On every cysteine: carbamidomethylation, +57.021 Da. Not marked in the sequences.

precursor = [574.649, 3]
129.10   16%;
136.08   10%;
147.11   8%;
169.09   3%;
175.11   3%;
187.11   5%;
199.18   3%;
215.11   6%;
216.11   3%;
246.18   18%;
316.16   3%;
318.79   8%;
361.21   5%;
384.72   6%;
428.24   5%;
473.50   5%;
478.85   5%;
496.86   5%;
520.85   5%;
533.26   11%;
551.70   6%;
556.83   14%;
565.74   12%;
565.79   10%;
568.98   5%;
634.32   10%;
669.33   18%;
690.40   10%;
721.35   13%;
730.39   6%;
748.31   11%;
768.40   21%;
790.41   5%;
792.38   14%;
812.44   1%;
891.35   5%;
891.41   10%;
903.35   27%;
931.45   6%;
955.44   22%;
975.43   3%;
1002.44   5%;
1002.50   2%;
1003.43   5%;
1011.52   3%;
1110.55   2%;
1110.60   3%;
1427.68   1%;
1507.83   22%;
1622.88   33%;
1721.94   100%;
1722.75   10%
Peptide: VDQLRPGTSGHNLTVK
Estimated probability: 0.99
Also possible: none close
Modified residues: none; Theoretical neutral mass: 1720.9220 Da; Share of listed intensity explained: 46%; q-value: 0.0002; Order taken from the database: L4-R5, P6-T8, H11-T14
What each peak is:
| m/z | ion |
|---|---|
| 129.10 | y1-H2O |
| 147.11 | y1 |
| 187.11 | a2 |
| 215.11 | b2 |
| 246.18 | y2 |
| 384.72 | y7++ |
| 428.24 | y8++ |
| 565.79 | b11-H2O++ |
| 568.98 | p-NH3+++ |
| 690.40 | y13++ |
| 1011.52 | b10 |
| 1110.60 | y11 |
| 1507.83 | y14 |
| 1622.88 | y15 |
| 1721.94 | p |

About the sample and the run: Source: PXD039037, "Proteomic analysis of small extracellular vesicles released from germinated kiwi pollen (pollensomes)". organism=Actinidia chinensis. EVs pelleted by ultracentrifugation (100000 g) from germination medium, lysed in RIPA, S-trap trypsin digestion, RP-HPLC (C18 microflow) on TripleTOF 6600+, data-dependent acquisition (Top 30). Sample conditions: material: extracellular vesicles from pollen; treatment: germinated pollen; medium: germination medium (10% sucrose, boric acid, calcium nitrate). The proteins were cleaved with trypsin. Instrument of acquisition: TripleTOF 6600.